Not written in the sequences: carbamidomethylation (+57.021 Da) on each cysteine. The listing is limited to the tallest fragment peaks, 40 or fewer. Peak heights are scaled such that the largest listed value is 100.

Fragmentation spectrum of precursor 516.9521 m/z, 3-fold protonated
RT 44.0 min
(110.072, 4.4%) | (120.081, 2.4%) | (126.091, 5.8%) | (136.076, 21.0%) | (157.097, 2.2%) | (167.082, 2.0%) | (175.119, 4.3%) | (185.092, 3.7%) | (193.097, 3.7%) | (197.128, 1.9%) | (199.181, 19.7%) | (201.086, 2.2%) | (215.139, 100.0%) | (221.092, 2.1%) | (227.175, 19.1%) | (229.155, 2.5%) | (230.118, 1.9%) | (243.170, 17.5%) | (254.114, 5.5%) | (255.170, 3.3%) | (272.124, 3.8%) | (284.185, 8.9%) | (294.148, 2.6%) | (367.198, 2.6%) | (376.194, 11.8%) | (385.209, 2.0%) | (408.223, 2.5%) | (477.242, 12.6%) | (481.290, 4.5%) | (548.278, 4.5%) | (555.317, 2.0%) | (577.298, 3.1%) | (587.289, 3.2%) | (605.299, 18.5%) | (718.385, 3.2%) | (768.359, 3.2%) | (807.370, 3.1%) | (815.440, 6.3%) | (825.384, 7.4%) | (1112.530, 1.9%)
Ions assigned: y1 at 175.119, y4 at 376.194, y5 at 477.242, y6 at 548.278, y7 at 605.299, y8 at 768.359, y9 at 825.384, y12 at 1112.530, y15(2+) at 718.385, b2 at 227.175, y5-H2O(2+) at 230.118, y7-H2O at 587.289, y7-H2O(2+) at 294.148, y9-H2O at 807.370, a2 at 199.181, int(PS-CO) at 157.097, int(PS-H2O) at 167.082, int(PS) at 185.092, int(GY-CO) at 193.097, int(GY) at 221.092, int(PSS-H2O) at 254.114, int(PSS) at 272.124, int(IPSS) at 385.209, immonium Y at 136.076
Leading candidate: LIIPSSLGYGATGSGR
Probability correct: 99%
Theoretical neutral mass: 1547.8308 Da; Precursor error: +2.4 ppm; Bonds covered: 10 of 15; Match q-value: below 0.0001; Residues the ladder does not order: I3-P4, S5-L7, G13-G15

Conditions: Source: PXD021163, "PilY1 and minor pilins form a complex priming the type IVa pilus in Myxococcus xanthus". The sample was taken from Myxococcus xanthus DK 1622. Recorded for this sample: strain: DK1622 derivative. enzyme=trypsin. The measurements were made on Q Exactive.